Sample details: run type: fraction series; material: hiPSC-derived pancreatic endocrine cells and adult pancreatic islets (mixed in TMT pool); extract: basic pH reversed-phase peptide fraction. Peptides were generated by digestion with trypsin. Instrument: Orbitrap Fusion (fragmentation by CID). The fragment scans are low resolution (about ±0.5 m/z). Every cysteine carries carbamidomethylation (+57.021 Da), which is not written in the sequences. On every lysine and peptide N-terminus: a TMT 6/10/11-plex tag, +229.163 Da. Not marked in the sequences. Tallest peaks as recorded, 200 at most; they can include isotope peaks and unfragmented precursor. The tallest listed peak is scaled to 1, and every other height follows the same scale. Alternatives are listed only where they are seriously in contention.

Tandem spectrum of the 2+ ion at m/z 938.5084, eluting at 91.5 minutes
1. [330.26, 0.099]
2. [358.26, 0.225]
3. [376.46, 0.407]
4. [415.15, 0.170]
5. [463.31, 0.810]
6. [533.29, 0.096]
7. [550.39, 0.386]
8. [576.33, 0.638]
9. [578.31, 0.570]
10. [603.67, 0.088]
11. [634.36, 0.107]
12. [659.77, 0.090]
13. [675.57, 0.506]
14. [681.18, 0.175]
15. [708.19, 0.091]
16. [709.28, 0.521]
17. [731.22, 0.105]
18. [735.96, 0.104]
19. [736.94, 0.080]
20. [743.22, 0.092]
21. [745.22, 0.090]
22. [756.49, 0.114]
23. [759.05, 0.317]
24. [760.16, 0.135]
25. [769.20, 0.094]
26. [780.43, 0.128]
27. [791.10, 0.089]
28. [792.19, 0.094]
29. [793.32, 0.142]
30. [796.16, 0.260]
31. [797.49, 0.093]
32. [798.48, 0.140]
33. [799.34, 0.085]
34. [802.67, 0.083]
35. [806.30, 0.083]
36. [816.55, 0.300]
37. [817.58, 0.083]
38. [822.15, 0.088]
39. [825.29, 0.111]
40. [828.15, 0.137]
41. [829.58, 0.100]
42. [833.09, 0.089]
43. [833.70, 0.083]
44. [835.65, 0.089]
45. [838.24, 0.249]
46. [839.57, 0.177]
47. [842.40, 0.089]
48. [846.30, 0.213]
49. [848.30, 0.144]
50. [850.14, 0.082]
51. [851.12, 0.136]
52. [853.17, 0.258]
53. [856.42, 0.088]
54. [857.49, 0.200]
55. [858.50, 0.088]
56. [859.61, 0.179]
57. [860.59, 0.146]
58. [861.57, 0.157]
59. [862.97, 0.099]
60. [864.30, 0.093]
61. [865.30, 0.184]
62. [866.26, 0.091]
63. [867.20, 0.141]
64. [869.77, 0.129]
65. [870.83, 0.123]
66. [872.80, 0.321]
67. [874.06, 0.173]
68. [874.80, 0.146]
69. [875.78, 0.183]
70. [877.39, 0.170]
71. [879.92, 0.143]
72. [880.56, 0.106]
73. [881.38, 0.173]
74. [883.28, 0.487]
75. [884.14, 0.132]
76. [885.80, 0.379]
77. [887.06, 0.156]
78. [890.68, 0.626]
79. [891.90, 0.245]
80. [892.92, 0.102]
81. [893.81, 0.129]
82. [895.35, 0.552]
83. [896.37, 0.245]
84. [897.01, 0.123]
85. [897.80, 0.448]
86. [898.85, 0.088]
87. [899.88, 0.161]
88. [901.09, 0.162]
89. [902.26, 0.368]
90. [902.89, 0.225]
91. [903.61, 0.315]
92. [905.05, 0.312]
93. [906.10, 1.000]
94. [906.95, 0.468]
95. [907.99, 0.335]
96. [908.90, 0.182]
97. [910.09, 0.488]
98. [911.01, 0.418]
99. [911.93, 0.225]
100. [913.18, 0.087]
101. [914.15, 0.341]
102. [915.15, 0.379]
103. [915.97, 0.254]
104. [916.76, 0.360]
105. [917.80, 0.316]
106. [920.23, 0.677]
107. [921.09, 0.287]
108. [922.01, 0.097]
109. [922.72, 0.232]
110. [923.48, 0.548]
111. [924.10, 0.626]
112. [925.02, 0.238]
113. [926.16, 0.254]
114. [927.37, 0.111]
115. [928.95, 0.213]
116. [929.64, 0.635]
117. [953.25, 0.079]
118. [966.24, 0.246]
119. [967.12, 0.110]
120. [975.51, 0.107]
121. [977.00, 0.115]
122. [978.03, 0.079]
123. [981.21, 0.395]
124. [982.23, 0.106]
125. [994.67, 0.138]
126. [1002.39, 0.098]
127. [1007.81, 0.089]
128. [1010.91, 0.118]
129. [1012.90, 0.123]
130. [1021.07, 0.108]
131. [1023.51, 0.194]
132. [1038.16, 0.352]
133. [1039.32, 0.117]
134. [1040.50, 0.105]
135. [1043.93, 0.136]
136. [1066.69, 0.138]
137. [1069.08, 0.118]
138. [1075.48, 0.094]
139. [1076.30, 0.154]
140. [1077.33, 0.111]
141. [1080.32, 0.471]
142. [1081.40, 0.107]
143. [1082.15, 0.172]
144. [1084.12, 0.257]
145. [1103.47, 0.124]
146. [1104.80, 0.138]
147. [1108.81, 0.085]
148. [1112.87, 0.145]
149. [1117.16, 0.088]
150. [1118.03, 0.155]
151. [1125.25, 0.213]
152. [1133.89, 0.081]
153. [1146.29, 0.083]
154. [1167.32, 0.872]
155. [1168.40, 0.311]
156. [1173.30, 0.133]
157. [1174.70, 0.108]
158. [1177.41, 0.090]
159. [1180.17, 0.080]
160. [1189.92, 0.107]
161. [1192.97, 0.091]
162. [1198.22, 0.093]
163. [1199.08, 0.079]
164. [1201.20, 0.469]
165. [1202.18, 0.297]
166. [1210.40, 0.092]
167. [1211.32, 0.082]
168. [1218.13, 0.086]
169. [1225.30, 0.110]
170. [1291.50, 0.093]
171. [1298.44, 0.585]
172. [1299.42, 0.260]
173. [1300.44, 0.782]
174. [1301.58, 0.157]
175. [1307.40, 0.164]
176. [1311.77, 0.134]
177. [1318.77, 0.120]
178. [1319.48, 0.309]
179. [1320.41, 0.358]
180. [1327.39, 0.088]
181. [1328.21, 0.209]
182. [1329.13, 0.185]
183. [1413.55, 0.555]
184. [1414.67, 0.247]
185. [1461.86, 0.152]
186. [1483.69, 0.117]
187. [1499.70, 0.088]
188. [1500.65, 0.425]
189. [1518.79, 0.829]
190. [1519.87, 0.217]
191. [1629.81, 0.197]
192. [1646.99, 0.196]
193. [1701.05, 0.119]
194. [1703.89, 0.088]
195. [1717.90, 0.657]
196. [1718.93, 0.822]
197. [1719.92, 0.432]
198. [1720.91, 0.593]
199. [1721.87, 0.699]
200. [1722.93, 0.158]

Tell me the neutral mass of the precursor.
1875.002 Da, where the mass equals 2 times (m/z − 1.00728).

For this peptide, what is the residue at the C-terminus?
Lysine [K].

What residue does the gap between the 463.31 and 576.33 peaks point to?
The separation is 113.02, consistent with leucine or isoleucine (L/I) at residue mass 113.08.

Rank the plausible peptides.
QGYMSGGAGYVLSK
ID confidence: secure, 99%

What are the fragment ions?
y10: 1167.32
y13: 1518.79
y2: 463.31
b11: 1300.44
y3: 576.33
prec-H2O 2+: 929.64
y11: 1298.44
b3: 578.31
b12: 1413.55
y6: 895.35
b4: 709.28
b7: 910.09
y9: 1080.32
b10: 1201.20
b13: 1500.65
b8: 981.21
b9: 1038.16
y10 M+1: 1168.40
b10 M+1: 1202.18
y11 M+1: 1299.42
b5: 796.16
b6: 853.17
y5: 838.24
b12 M+1: 1414.67
y7: 966.24
y6 M+1: 896.37
b1 or y1-H2O: 358.26
y13 M+1: 1519.87
y8: 1023.51
a4: 681.18
b2: 415.15
b11 M+1: 1301.58
b9 M+1: 1039.32
a6: 825.29
y7 M+1: 967.12
y9 M+1: 1081.40
b8 M+1: 982.23
a8: 953.25

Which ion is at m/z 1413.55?
m/z 1413.55 is identified as b12, representing the first 12 residues (QGYMSGGAGYVL), charge 1+.

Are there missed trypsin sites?
There are none.